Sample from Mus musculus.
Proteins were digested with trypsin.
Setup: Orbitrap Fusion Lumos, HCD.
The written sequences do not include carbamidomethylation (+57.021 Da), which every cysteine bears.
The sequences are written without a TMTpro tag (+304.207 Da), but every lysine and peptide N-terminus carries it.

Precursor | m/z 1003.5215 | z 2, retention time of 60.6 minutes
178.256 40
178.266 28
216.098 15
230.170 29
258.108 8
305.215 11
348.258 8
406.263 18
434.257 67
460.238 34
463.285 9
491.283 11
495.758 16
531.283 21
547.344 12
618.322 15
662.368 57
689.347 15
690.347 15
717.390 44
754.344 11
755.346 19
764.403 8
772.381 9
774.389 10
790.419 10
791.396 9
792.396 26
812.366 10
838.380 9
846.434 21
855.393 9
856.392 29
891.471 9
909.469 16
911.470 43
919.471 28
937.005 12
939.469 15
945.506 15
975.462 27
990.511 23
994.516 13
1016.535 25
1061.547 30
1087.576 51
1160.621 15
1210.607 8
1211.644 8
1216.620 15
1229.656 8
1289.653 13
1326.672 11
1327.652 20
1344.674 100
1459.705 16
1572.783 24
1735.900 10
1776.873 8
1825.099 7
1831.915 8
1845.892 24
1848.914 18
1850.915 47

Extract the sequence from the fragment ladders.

For precursor m/z 1003.5215 and charge 2+: neutral mass 2005.028 Da.

y-ion ladder, read starting at the C-terminus, from H2O plus a proton (19.018):
y(n) 531.283: +512.265 = residues left unassigned
y(n) 618.322: +87.039 = S
y(n) 717.390: +99.068 = V
y(n) 846.434: +129.044 = E
y(n) 945.506: +99.072 = V
y(n) 1016.535: +71.029 = A
y(n) 1087.576: +71.041 = A
y(n) 1216.620: +129.044 = E
y(n) 1344.674: +128.054 = Q
y(n) 1459.705: +115.031 = D
y(n) 1572.783: +113.078 = L/I
Subtract the last y ion from the whole peptide (MH+): 433.25 = E with the terminal +304.21

Here is the b series, read from the N-terminus and starting from a proton (1.007):
b1 434.257: +433.250 = E with the terminal +304.21
b2 547.344: +113.087 = L/I
b3 662.368: +115.024 = D
b4 790.419: +128.051 = Q
b5 919.471: +129.052 = E
b6 990.511: +71.040 = A
b7 1061.547: +71.036 = A
b8 1160.621: +99.074 = V
b9 1289.653: +129.032 = E

Sequence with mass gaps: ELDQEAAVEVS(512.265 Da). Each L may be isoleucine.

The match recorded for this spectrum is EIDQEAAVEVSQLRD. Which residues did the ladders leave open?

- QLRD: calculated 512.271, observed 512.265
The peptide's calculated mass is 2005.029 Da.

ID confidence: almost certain
Peak labels: 216.098 is int(SQ), 258.108 is int(QE), 305.215 is tag ion, 406.263 is a1+, 434.257 is b1+, 531.283 is y4+, 547.344 is b2+, 618.322 is y5+, 662.368 is b3+, 717.390 is y6+, 790.419 is b4+, 846.434 is y7+, 891.471 is a5+, 919.471 is b5+, 937.005 is b14++, 945.506 is y8+, 990.511 is b6+, 994.516 is precursor-H2O++, 1016.535 is y9+, 1061.547 is b7+, 1087.576 is y10+, 1160.621 is b8+, 1216.620 is y11+, 1289.653 is b9+, 1326.672 is y12-H2O+, 1327.652 is y12-NH3+, 1344.674 is y12+, 1459.705 is y13+, 1572.783 is y14+